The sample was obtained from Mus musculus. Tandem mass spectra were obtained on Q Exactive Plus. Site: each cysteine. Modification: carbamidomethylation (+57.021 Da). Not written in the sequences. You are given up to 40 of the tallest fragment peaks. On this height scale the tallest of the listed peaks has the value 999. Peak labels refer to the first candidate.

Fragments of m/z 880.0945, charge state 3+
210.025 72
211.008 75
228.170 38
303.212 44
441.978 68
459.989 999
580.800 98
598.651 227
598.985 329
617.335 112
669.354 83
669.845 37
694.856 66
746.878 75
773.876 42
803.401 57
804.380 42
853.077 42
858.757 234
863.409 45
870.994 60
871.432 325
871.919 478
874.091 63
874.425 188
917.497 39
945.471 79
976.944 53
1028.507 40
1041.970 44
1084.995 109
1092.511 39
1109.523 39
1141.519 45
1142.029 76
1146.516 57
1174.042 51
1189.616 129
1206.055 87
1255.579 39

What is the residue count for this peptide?
24 residues long.

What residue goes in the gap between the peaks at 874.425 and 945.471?
The separation is 71.046, consistent with alanine (A) at residue mass 71.037.

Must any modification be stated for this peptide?
Yes, this peptide carries oxidation on M15.

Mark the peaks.
617.335 = y5, 803.401 = y7 +AD, 874.425 = y8 +A, 945.471 = y9 +A, 1092.511 = y10 +M(ox), 746.878 = y14++, 804.380 = y15++ +D, 976.944 = y18++ +SEE, 1084.995 = y20++ +SE, 1141.519 = y21++ +L, 1206.055 = y22++ +E, 1255.579 = y23++ +V, 228.170 = b2 +KV, 1146.516 = b10, 773.876 = b14++, 1028.507 = y10-CH4SO, 1109.523 = y21-CH4SO++, 1174.042 = y22-CH4SO++, 669.354 = b6-NH3, 858.757 = precursor-CH4SO+++, 874.091 = precursor-H2O+++, 1142.029 = y21++ M+1

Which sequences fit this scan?
KVELSESEEDKGSKM(ox)AAADSVQQR - almost certain, 99%

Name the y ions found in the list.
y5, y7, y8, y9, y10, y14, y15, y18, y20, y21, y22 and y23.

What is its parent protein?
Serine/arginine repetitive matrix protein 1 (Srrm1, Q52KI8), residues 457 to 480.

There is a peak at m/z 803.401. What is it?
The ion y7 accounts for m/z 803.401: the last 7 residues (ADSVQQR), charge 1+.